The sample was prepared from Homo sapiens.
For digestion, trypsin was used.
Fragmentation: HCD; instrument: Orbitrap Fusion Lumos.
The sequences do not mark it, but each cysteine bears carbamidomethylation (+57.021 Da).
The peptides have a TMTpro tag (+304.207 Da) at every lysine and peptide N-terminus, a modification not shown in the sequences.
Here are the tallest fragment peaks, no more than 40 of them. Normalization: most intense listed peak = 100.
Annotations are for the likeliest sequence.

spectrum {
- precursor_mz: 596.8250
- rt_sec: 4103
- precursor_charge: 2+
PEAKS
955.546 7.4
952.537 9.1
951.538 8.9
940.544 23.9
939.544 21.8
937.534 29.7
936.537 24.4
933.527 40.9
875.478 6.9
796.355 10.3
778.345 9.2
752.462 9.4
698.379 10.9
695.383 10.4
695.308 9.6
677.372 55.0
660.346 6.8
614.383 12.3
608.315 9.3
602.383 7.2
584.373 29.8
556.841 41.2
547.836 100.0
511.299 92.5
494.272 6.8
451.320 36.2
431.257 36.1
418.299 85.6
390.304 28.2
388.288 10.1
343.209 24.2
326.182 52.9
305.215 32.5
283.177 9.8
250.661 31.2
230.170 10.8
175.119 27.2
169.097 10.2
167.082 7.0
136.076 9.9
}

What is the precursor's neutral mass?
Result 1191.635 Da; calc: (m/z − 1.00728) × 2.

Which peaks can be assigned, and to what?
169.10 internal PA; 175.12 y1; 305.22 cleaved tag; 326.18 y3-NH3; 343.21 y3; 390.30 a1; 418.30 b1; 494.27 y5-NH3; 511.30 y5; 547.84 p-H3PO4²⁺; 584.37 b3-H3PO4; 677.37 y7-H3PO4; 752.46 b5-H3PO4

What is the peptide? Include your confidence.
LPS(ph)PAPAR
Certainty: confident, 99%